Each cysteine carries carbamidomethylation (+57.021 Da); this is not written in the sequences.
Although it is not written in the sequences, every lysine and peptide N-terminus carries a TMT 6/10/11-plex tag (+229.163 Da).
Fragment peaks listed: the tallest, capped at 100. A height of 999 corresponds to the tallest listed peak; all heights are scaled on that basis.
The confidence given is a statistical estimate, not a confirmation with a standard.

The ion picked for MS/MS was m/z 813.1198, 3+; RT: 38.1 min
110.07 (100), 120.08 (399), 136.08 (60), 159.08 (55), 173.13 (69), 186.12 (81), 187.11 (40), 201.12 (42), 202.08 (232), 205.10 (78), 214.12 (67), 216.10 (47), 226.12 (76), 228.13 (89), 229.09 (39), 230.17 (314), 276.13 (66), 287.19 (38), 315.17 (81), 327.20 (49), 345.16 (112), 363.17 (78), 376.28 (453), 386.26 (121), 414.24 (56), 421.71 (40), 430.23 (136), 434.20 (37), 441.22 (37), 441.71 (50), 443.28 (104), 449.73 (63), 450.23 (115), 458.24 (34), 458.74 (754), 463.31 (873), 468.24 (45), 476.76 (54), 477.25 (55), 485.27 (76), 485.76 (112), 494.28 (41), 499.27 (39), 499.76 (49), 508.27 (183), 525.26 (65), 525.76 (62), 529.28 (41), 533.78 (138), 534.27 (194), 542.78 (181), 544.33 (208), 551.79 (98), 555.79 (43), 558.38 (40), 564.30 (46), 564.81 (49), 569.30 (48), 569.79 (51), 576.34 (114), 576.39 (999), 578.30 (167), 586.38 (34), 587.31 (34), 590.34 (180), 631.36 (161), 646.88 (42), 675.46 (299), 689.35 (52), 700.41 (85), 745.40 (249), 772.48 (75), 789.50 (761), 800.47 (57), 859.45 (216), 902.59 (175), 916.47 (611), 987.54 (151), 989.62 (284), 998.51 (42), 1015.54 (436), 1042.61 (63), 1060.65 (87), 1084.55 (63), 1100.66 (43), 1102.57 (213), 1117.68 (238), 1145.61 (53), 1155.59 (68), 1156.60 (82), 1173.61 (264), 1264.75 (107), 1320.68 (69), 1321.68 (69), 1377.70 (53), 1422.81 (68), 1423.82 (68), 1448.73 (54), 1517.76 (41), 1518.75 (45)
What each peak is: {"376.28": "y1", "463.31": "y2", "576.39": "y3", "675.46": "y4", "789.50": "y5", "902.59": "y6", "989.62": "y7", "1060.65": "y8", "1117.68": "y9", "1264.75": "y10", "1422.81": "y12", "287.19": "b1", "386.26": "b2", "443.28": "b3", "544.33": "b4", "631.36": "b5", "745.40": "b6", "859.45": "b7", "916.47": "b8", "1015.54": "b9", "1102.57": "b10", "1173.61": "b11", "1320.68": "b12", "1377.70": "b13", "1448.73": "b14", "558.38": "y3-H2O", "772.48": "y5-NH3", "1100.66": "y9-NH3", "998.51": "b9-NH3", "1084.55": "b10-H2O", "1155.59": "b11-H2O", "1517.76": "b15-H2O", "987.54": "a9", "1145.61": "a11", "159.08": "internal-GT", "173.13": "internal-SI-CO", "186.12": "internal-NV-CO", "187.11": "internal-VS", "201.12": "internal-SI", "205.10": "internal-FG", "214.12": "internal-NV", "216.10": "internal-GAS", "228.13": "internal-IN", "229.09": "internal-NN", "276.13": "internal-AFG", "315.17": "internal-SIN", "327.20": "internal-INV", "363.17": "internal-SAFG", "414.24": "internal-SINV", "120.08": "Imm-F", "230.17": "whole tag", "1156.60": "b11-H2O iso1", "1321.68": "b12 iso1", "1423.82": "y12 iso1", "1518.75": "b15-H2O iso1"}
Suggested sequence: GVGTSNNGVSAFGASINVISK
Est. probability: 50%
Other contenders: GVGTSNNGVSAFGASINVLSK (prob. 50%)
Precursor neutral mass: 2436.338 Da

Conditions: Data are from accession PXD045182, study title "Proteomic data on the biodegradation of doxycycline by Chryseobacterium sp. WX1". Taxon: Chryseobacterium sp. P567. Conditions of this sample: strain: WX1; material: cells; time: 24 h; medium: doxycycline degradation medium. The digesting enzyme was trypsin. MS instrument: Orbitrap Exploris 480 | fragmentation: HCD.